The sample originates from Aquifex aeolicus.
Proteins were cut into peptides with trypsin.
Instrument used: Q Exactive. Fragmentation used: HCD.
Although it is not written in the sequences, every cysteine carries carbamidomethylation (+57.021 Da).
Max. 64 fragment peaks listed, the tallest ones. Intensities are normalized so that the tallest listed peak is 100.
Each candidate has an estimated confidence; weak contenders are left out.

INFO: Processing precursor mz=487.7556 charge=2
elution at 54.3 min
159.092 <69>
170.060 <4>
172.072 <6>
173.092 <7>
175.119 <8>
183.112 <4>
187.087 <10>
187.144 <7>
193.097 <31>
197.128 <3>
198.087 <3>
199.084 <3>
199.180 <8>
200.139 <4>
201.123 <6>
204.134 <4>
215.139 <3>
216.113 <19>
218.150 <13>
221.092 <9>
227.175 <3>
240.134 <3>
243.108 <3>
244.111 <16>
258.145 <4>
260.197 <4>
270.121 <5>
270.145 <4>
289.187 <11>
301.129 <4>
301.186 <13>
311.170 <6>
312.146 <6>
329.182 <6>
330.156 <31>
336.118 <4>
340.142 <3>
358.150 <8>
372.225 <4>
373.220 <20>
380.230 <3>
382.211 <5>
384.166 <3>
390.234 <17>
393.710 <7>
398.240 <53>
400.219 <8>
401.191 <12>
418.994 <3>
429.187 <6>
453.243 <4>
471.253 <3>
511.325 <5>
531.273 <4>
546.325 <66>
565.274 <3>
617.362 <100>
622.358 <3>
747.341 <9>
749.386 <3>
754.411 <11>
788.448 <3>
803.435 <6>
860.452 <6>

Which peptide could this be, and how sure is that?
GGGWAGVTAAK, confident, 99%

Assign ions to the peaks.
ion	m/z
y(2)	218.150
y(3)	289.187
y(4)	390.234
y(6)	546.325
y(7)	617.362
y(8)	803.435
b(3)	172.072
b(4)	358.150
b(5)	429.187
y(2)-18	200.139
y(2)-17	201.123
y(4)-18	372.225
y(8)-17(2+)	393.710
b(4)-18	340.142
a(4)	330.156
a(5)	401.191
internal TA	173.092
internal GVT-18	240.134
internal GVT	258.145
internal GGW	301.129
internal AGVT	329.182
imm(W)	159.092